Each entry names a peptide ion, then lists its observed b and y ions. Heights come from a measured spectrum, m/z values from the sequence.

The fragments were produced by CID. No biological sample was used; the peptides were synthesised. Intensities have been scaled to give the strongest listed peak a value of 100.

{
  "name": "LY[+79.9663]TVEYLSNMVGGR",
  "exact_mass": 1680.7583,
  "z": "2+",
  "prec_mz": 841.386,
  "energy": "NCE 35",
  "peak_list": [[289.162, 21, "y3"], [357.121, 16, "b2"], [388.230, 16, "y4"], [458.169, 16, "b3"], [498.750, 1, "y9^2+"], [519.271, 20, "y5"], [557.237, 15, "b4"], [612.806, 1, "y11^2+"], [633.314, 31, "y6"], [663.330, 2, "y12^2+"], [686.280, 23, "b5"], [720.346, 100, "y7"], [784.844, 7, "y13^2+"], [833.430, 49, "y8"], [849.343, 8, "b6"], [962.427, 35, "b7"], [996.493, 76, "y9"], [1049.459, 10, "b8"], [1125.536, 48, "y10"], [1163.502, 8, "b9"], [1224.604, 11, "y11"], [1294.542, 14, "b10"], [1325.652, 20, "y12"], [1393.611, 30, "b11"], [1450.632, 7, "b12"], [1507.654, 2, "b13"]]
}

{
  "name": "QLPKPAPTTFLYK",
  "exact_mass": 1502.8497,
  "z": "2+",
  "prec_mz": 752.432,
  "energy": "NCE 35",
  "peak_list": [[310.176, 7, "y2"], [519.287, 3, "y9^2+"], [583.334, 3, "y10^2+"], [631.861, 63, "y11^2+"], [679.379, 3, "b12^2+"], [688.403, 7, "y12^2+"], [869.477, 13, "y7"], [1037.567, 100, "y9"], [1194.688, 3, "b11"], [1262.714, 43, "y11"]]
}

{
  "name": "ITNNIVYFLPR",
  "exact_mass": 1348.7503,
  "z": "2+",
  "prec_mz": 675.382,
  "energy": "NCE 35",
  "peak_list": [[215.139, 1, "b2"], [272.172, 23, "y2"], [385.256, 25, "y3"], [443.225, 11, "b4"], [511.295, 6, "y8^2+"], [532.324, 23, "y4"], [556.309, 33, "b5"], [568.317, 4, "y9^2+"], [618.840, 5, "y10^2+"], [655.377, 17, "b6"], [695.388, 57, "y5"], [794.456, 100, "y6"], [818.441, 6, "b7"], [907.540, 10, "y7"], [965.509, 11, "b8"], [1021.583, 5, "y8"], [1078.593, 14, "b9"], [1135.626, 8, "y9"]]
}

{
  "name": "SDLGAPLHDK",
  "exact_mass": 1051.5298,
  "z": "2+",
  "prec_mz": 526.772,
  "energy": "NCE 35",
  "peak_list": [[203.066, 3, "b2"], [262.140, 5, "y2"], [305.171, 1, "y5^2+"], [316.150, 5, "b3"], [340.690, 2, "y6^2+"], [369.201, 2, "y7^2+"], [373.172, 4, "b4"], [399.199, 7, "y3"], [425.743, 100, "y8^2+"], [444.209, 23, "b5"], [483.256, 5, "y9^2+"], [512.283, 2, "y4"], [609.336, 73, "y5"], [654.346, 3, "b7"], [680.373, 13, "y6"], [737.394, 54, "y7"], [791.405, 7, "b8"], [850.478, 8, "y8"], [906.432, 4, "b9"]]
}

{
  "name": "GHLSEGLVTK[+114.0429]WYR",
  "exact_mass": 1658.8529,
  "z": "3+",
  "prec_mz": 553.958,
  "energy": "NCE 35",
  "peak_list": [[175.119, 3, "y1"], [195.088, 4, "b2"], [262.627, 1, "b5^2+"], [262.634, 2, "y3^2+"], [308.172, 3, "b3"], [338.182, 11, "y2"], [347.680, 3, "b7^2+"], [383.703, 7, "y4^2+"], [395.204, 2, "b4"], [397.214, 2, "b8^2+"], [434.227, 20, "y5^2+"], [447.738, 6, "b9^2+"], [483.761, 13, "y6^2+"], [524.246, 25, "b5"], [540.303, 9, "y7^2+"], [568.807, 7, "b10^2+"], [581.268, 4, "b6"], [633.336, 6, "y9^2+"], [661.846, 9, "b11^2+"], [676.852, 9, "y10^2+"], [694.352, 100, "b7"], [733.394, 17, "y11^2+"], [743.378, 6, "b12^2+"], [766.399, 10, "y4"], [793.420, 15, "b8"], [801.923, 6, "y12^2+"], [867.447, 16, "y5"], [894.468, 3, "b9"], [966.516, 3, "y6"]]
}

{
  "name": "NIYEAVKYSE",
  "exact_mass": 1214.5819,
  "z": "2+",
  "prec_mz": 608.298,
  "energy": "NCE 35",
  "peak_list": [[228.134, 20, "b2"], [235.092, 9, "y2"], [391.198, 18, "b3"], [398.156, 13, "y3"], [409.724, 1, "b7^2+"], [491.256, 3, "b8^2+"], [494.735, 11, "y8^2+"], [520.240, 15, "b4"], [526.251, 44, "y4"], [534.772, 13, "b9^2+"], [551.277, 4, "y9^2+"], [591.277, 29, "b5"], [625.319, 24, "y5"], [690.346, 39, "b6"], [696.356, 23, "y6"], [818.441, 11, "b7"], [825.399, 31, "y7"], [981.504, 19, "b8"], [988.462, 100, "y8"], [1068.536, 20, "b9"]]
}

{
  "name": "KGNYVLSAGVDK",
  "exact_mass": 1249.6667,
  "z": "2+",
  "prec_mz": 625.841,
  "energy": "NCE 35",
  "peak_list": [[186.124, 2, "b2"], [262.140, 29, "y2"], [300.167, 4, "b3"], [361.208, 5, "y3"], [417.229, 3, "b8^2+"], [418.230, 28, "y4"], [445.740, 5, "b9^2+"], [463.230, 10, "b4"], [489.267, 19, "y5"], [495.274, 4, "b10^2+"], [552.788, 1, "b11^2+"], [561.793, 2, "y11^2+"], [562.298, 24, "b5"], [576.299, 59, "y6"], [675.382, 27, "b6"], [689.383, 82, "y7"], [762.414, 11, "b7"], [788.451, 61, "y8"], [833.452, 15, "b8"], [890.473, 14, "b9"], [951.515, 24, "y9"], [989.541, 44, "b10"], [1065.557, 23, "y10"], [1104.568, 52, "b11"], [1122.579, 100, "y11"]]
}